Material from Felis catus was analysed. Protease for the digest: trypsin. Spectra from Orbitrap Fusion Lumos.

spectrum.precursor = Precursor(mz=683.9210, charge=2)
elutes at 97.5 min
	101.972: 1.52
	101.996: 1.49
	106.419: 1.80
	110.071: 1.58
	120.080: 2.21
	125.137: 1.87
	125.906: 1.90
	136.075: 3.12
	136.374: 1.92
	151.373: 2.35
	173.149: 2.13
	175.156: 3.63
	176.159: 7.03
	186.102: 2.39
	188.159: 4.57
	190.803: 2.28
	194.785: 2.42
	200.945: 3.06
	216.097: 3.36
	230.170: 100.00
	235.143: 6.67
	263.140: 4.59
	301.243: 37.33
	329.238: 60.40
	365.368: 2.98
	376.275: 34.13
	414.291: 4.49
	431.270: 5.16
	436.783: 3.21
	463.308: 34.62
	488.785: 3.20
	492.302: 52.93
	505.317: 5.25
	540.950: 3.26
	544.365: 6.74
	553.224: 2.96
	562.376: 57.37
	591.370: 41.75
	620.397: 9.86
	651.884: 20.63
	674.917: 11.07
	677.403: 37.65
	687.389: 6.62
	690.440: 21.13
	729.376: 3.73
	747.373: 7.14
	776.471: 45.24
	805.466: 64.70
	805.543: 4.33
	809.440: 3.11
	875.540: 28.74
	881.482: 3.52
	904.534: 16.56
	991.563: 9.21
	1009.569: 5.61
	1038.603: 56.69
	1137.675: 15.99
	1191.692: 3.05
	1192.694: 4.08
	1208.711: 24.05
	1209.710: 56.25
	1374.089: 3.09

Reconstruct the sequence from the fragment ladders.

The neutral mass is 1365.827 Da for the 2+ precursor at m/z 683.9210.

Take water plus a proton (19.018) as the start and read the y series from the C-terminus:
y1 376.275: +357.257 = K(+229.16)
y2 463.308: +87.033 = S
y3 562.376: +99.068 = V
y4 677.403: +115.027 = D
y5 776.471: +99.068 = V
y6 875.540: +99.069 = V
y7 1038.603: +163.063 = Y
Last y -> MH+ (whole peptide): 328.23 = V with the terminal +229.16

Take a proton (1.007) as the start and read the b series from the N-terminus:
b1 329.238: +328.231 = V with the terminal +229.16
b2 492.302: +163.064 = Y
b3 591.370: +99.068 = V
b4 690.440: +99.070 = V
b5 805.466: +115.026 = D
b6 904.534: +99.068 = V
b7 991.563: +87.029 = S
MH+ less water exceeds the last b ion by 357.26, corresponding to K(+229.16)

[TMT6plex]-VYVVDVSK[TMT6plex], calculated mass 1365.827 Da, is the peptide that was matched.

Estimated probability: 99%
Assigned peaks: 136.075 = imm. Y, 230.170 = tag ion, 235.143 = internal YV-CO, 263.140 = internal YV, 301.243 = a1, 329.238 = b1, 376.275 = y1, 463.308 = y2, 492.302 = b2, 544.365 = y3-H2O, 562.376 = y3, 591.370 = b3, 674.917 = precursor-H2O²⁺, 677.403 = y4, 690.440 = b4, 776.471 = y5, 805.466 = b5, 875.540 = y6, 904.534 = b6, 991.563 = b7, 1038.603 = y7